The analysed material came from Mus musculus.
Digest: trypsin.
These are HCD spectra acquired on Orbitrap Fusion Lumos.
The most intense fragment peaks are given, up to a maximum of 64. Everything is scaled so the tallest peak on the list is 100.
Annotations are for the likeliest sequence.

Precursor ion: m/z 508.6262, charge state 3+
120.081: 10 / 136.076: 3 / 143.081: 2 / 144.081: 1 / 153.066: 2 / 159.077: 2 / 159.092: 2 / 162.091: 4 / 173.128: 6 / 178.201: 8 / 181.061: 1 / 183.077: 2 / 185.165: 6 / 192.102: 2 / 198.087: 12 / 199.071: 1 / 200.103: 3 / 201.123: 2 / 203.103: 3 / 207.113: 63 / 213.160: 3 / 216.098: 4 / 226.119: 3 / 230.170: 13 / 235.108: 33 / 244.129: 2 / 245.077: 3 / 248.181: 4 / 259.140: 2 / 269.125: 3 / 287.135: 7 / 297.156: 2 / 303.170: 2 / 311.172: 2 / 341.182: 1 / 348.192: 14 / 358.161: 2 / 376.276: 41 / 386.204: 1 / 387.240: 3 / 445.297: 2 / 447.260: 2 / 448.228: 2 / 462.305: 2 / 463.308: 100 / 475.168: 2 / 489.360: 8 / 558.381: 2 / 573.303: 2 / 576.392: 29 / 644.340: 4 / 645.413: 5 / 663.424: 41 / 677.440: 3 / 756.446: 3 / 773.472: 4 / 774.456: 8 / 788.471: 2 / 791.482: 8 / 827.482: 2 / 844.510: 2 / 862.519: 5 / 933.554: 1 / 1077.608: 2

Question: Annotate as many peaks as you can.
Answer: y1 +K[TMT6plex] at 376.28, y2 +S at 463.31, y3 +L at 576.39, y4 +S at 663.42, y5 +Q at 791.48, y6 +A at 862.52, y7 +A at 933.55, y9 +GS at 1077.61, b2 +SF at 235.11, b3 +L at 348.19, b4 +V at 447.26, y2-H2O at 445.30, y3-H2O at 558.38, y4-H2O at 645.41, y5-H2O at 773.47, y5-NH3 at 774.46, y5-H2O^2+ at 387.24, y6-H2O at 844.51, b6-H2O at 573.30, b7-H2O at 644.34, a2 at 207.11, internal AA at 143.08, internal SA at 159.08, internal SL-CO at 173.13, internal LV-CO at 185.17, internal QS-H2O at 198.09, internal AQ at 200.10, internal SL at 201.12, internal LV at 213.16, internal QS at 216.10, internal VGS-H2O at 226.12, internal VGS at 244.13, internal AQS-H2O at 269.13, internal AQS at 287.14, immonium F at 120.08, whole tag at 230.17

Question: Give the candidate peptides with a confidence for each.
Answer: SFLVGSAAQSLSK[TMT6plex] (0.99)

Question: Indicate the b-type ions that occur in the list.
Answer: b2, b3 and b4.

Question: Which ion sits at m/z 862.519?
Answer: The ion y6 accounts for m/z 862.519: the last 6 residues (AQSLSK), charge 1+.